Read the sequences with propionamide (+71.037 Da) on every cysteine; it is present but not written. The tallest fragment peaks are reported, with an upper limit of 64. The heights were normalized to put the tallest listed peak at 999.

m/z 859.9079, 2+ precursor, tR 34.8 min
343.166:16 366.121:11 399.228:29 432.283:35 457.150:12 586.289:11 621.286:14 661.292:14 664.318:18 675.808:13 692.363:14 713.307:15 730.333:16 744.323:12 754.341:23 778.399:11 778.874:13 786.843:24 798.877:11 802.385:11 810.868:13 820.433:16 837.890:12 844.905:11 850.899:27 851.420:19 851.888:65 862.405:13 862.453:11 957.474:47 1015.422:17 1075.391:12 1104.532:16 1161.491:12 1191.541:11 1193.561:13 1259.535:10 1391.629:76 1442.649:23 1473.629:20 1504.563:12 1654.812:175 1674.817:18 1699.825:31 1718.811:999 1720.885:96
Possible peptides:
* VLDAESM(ox)HDCVSVVK | 90%
PTMs: oxidation on M7 | Explained intensity: 64% | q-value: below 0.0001 | Species: Homo sapiens | Precursor neutral mass: 1717.801 Da
Fragment annotation: 399.228 [b4] | 432.283 [y4] | 744.323 [b7-H2O] | 786.843 [b14^2+] | 820.433 [y7] | 850.899 [p-H2O^2+] | 957.474 [y8] | 1104.532 [y9] | 1191.541 [y10] | 1391.629 [y12] | 1442.649 [y13-CH4SO] | 1473.629 [b13] | 1718.811 [p]

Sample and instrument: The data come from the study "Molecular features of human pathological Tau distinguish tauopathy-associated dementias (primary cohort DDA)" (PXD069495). Biological source: Homo sapiens. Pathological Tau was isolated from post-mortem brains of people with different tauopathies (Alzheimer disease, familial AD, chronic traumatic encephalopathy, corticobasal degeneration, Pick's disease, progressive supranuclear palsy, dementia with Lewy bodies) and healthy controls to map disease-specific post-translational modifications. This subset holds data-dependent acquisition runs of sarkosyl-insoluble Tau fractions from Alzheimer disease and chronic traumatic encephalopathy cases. The sample: material: cerebral cortex; clinical group: chronic traumatic encephalopathy; extract: sarkosyl-insoluble fraction. Proteins were proteolysed with trypsin. Acquired on timsTOF Pro.